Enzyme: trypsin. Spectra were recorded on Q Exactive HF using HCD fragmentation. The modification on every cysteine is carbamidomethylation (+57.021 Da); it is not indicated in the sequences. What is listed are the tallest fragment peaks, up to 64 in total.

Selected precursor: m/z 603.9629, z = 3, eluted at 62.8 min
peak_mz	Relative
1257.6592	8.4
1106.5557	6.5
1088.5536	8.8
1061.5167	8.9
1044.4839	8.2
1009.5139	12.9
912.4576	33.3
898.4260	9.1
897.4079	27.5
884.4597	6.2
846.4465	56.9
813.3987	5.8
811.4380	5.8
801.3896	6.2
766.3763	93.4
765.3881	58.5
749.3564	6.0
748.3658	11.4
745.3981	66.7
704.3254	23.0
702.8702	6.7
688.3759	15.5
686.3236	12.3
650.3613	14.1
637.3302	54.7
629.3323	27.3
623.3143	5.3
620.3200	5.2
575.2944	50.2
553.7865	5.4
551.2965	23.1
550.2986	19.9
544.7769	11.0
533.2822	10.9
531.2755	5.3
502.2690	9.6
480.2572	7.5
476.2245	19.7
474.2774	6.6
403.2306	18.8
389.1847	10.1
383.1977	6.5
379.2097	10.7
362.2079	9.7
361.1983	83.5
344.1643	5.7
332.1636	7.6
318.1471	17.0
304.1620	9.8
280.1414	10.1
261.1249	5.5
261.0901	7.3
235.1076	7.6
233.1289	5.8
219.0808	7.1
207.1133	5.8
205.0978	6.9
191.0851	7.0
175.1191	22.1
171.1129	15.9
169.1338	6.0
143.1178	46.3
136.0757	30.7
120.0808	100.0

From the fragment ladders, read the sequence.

In neutral form, the 3+ precursor at m/z 603.9629 has a mass of 1808.867 Da.

y-ion ladder, read starting at the C-terminus, from H2O plus a proton (19.018):
y1 175.1191: +156.1013 = R
y2 361.1983: +186.0792 = W
y3 476.2245: +115.0262 = D
y4 575.2944: +99.0699 = V
y5 688.3759: +113.0815 = L/I
y6 745.3981: +57.0222 = G
y7 846.4465: +101.0484 = T
y8 1009.5139: +163.0674 = Y
y9 1106.5557: +97.0418 = P
From: last y ion; to: whole peptide (MH+); difference: 703.32 = a gap, not read here

The b ions, taken from the N-terminus, build up from a proton (1.007):
b2 171.1129: +170.1056 = a gap consistent with A + V, or G + L/I
b3 318.1471: +147.0342 = M(+15.99)
b4 389.1847: +71.0376 = A
b5 502.2690: +113.0843 = L/I
b7 704.3254: +202.0564 = a gap consistent with D + S
b8 801.3896: +97.0642 = P

The steps fix {170.1056}M[+15.9949]AL{202.0564}PYTGLVDWR, where a mass stands for residues that they leave open. L is written for L/I.

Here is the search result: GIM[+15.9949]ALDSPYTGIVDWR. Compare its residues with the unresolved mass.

- GI: calculated 170.106, observed 170.1056
- DS: calculated 202.059, observed 202.0564
Its calculated mass is 1808.877 Da, and the precursor gives 1808.867.

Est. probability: 0.90
Ion assignments:
136.0757	imm(Y)
143.1178	a2
171.1129	b2
175.1191	y1
191.0851	internal-M[+15.9949]A-CO
219.0808	internal-M[+15.9949]A
261.1249	internal-IM[+15.9949]
318.1471	b3
332.1636	internal-IM[+15.9949]A
361.1983	y2
389.1847	b4
474.2774	a5
476.2245	y3
502.2690	b5
544.7769	y9-H2O++
553.7865	y9++
575.2944	y4
686.3236	b7-H2O
688.3759	y5
704.3254	b7
745.3981	y6
801.3896	b8
846.4465	y7
1009.5139	y8
1088.5536	y9-H2O
1106.5557	y9